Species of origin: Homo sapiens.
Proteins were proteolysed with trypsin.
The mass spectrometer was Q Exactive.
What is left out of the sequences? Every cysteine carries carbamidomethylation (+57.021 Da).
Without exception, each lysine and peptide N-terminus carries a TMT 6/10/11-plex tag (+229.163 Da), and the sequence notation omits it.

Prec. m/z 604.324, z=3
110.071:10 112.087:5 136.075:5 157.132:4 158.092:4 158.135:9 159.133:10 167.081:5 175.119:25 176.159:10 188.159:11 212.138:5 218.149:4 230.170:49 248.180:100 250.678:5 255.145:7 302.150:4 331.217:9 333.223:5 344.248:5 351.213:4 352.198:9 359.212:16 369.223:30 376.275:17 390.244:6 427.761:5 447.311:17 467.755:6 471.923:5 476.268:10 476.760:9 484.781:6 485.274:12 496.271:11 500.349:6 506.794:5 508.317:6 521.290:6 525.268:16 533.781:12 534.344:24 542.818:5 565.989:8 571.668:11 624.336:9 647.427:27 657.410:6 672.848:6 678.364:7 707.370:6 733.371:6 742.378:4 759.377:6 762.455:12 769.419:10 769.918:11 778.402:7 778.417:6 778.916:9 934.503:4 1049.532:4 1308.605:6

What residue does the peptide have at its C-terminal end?
Residue: lysine (K).

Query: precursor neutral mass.
By the relation M = (m/z − 1.00728) × 3, M is 1809.950 Da.

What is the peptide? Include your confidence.
RRPAS(+79.97)GDDLSAK (99%)

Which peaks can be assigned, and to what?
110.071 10 unknown
112.087 5 imm(R-NH3)
136.075 5 unknown
157.132 4 unknown
158.092 4 unknown
158.135 9 unknown
159.133 10 unknown
167.081 5 unknown
175.119 25 unknown
176.159 10 unknown
188.159 11 unknown
212.138 5 unknown
218.149 4 unknown
230.170 49 whole tag
248.180 100 unknown
250.678 5 unknown
255.145 7 unknown
302.150 4 unknown
331.217 9 unknown
333.223 5 unknown
344.248 5 unknown
351.213 4 unknown
352.198 9 unknown
359.212 16 unknown
369.223 30 unknown
376.275 17 y1
390.244 6 b5-H3PO4(2+)
427.761 5 unknown
447.311 17 y2
467.755 6 y7(2+)
471.923 5 unknown
476.268 10 b7-H3PO4(2+)
476.760 9 unknown
484.781 6 unknown
485.274 12 unknown
496.271 11 unknown
500.349 6 unknown
506.794 5 unknown
508.317 6 unknown
521.290 6 unknown
525.268 16 unknown
533.781 12 b8-H3PO4(2+)
534.344 24 y3
542.818 5 unknown
565.989 8 unknown
571.668 11 p-H3PO4(3+)
624.336 9 unknown
647.427 27 y4
657.410 6 unknown
672.848 6 unknown
678.364 7 unknown
707.370 6 unknown
733.371 6 unknown
742.378 4 unknown
759.377 6 unknown
762.455 12 y5
769.419 10 unknown
769.918 11 unknown
778.402 7 unknown
778.417 6 unknown
778.916 9 unknown
934.503 4 y7
1049.532 4 unknown
1308.605 6 unknown

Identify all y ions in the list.
y1, y2, y3, y4, y5 and y7.

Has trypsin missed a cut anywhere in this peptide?
The missed-cleavage count is 1, with no cut after R1.

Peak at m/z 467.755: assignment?
The peak at m/z 467.755 belongs to y7(2+), i.e. the last 7 residues (GDDLSAK), charge 2+.